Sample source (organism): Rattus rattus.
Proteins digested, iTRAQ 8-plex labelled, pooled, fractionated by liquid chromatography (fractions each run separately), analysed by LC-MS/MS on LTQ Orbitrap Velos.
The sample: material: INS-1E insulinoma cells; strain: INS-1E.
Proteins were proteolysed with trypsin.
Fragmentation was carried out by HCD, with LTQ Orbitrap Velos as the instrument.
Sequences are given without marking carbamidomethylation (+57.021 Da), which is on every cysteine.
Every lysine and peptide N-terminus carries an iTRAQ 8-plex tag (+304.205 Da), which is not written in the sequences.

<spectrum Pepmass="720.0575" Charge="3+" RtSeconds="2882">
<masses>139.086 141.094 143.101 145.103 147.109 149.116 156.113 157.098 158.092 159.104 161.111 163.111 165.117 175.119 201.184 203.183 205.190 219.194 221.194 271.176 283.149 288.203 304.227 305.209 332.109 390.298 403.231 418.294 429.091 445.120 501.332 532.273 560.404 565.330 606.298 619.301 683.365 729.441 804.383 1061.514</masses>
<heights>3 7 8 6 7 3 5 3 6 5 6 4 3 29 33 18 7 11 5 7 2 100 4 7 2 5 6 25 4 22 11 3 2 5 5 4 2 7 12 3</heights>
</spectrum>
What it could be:
1) LM(ox)IDEKGQSEDLR (99%)
Mods: oxidation on M2
Molecular formula: C77[13C]14H156N24[15N]2O31S
Theoretical neutral mass: 2157.1561 Da
Mass error: -2.5 ppm
Share of listed intensity explained: 57%
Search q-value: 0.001
Observed mass: 2157.151 Da
Order taken from the database: I3-D4, E5-K6, G7-Q8
Matched peaks:
  158.092 y1-NH3
  175.119 y1
  271.176 y2-NH3
  288.203 y2
  305.209 tag ion
  332.109 int(SED)
  390.298 a1
  403.231 y3
  418.294 b1
  501.332 b2-CH4SO
  532.273 y4
  565.330 b2
  619.301 y5
  683.365 y9++
  729.441 b4-CH4SO
  804.383 y7